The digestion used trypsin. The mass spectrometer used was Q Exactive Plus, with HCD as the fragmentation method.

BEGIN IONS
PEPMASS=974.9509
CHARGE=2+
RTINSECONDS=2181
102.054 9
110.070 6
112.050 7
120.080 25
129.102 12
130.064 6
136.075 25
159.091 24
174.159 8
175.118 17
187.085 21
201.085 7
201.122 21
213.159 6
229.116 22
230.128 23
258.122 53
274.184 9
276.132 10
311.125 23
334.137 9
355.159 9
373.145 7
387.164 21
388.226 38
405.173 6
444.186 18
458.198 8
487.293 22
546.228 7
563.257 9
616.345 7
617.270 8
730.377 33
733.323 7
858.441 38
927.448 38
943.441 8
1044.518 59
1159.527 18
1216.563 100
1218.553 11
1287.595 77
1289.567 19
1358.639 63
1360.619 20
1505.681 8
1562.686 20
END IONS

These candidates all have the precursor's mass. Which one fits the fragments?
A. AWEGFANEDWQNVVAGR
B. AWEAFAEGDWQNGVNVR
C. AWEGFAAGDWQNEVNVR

Answer: C
Compare the matched b and y ions: 7 for A, 7 for B and 16 for C.

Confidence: firm
Fragment assignments:
mz,ion
1216.563,y10+
1287.595,y11+
1358.639,y12+
1044.518,y8+
258.122,b2+
388.226,y3+
858.441,y7+
730.377,y6+
120.080,F immonium
159.091,W immonium
230.128,a2+
487.293,y4+
229.116,internal EV
201.122,internal EV-CO
387.164,b3+
1159.527,y9+
444.186,b4+
175.118,y1+
276.132,internal GFA
274.184,y2+
102.054,E immonium
334.137,internal EGF
1505.681,y13+
733.323,b7+
616.345,y5+
373.145,internal WEG
405.173,internal EGFA